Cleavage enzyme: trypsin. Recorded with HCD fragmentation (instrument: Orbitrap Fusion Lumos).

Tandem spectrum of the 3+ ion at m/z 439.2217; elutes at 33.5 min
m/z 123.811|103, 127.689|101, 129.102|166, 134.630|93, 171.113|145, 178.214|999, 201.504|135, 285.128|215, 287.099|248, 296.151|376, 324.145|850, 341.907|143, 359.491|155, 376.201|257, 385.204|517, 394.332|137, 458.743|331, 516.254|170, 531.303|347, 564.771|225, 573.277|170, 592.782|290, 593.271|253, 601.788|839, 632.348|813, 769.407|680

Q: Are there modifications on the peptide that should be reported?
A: Yes, record a diglycine remnant of ubiquitin on K9.

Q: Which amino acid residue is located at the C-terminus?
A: Arginine (R)

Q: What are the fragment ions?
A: 601.788 (y9²⁺); 632.348 (y4); 769.407 (y5); 385.204 (y5²⁺); 531.303 (y3); 458.743 (y6²⁺); 592.782 (y9-H2O²⁺); 376.201 (y5-H2O²⁺); 593.271 (y9-NH3²⁺); 287.099 (int(GND)); 516.254 (y7²⁺); 573.277 (y8²⁺); 171.113 (b2)

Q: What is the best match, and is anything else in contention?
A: {"LGNDFHTNK(gg)R": "99%"}